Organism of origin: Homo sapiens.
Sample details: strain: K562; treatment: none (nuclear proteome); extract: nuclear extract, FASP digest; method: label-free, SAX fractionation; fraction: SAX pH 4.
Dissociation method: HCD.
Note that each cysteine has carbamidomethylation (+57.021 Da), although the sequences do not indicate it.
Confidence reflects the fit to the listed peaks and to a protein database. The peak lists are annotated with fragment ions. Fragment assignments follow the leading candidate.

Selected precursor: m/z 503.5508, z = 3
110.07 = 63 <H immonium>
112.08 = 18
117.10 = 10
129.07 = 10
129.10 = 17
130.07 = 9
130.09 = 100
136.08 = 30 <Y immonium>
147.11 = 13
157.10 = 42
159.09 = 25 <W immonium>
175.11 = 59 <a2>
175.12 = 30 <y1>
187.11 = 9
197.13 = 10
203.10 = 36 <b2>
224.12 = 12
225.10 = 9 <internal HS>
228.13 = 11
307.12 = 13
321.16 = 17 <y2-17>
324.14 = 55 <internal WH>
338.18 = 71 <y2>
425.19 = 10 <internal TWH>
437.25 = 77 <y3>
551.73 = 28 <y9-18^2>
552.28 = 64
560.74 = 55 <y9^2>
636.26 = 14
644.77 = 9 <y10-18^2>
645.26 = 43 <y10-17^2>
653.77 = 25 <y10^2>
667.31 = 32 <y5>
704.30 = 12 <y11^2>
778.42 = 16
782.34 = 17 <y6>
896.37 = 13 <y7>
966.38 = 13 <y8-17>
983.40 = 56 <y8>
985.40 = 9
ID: TTWHSNDDDVYR
Confidence: 99%
Modified residues: none | Formula: C64H89N19O24 | Calculated monoisotopic mass: 1507.6328 Da | Bonds covered: 10 of 11 | Precursor neutral mass: 1507.631 Da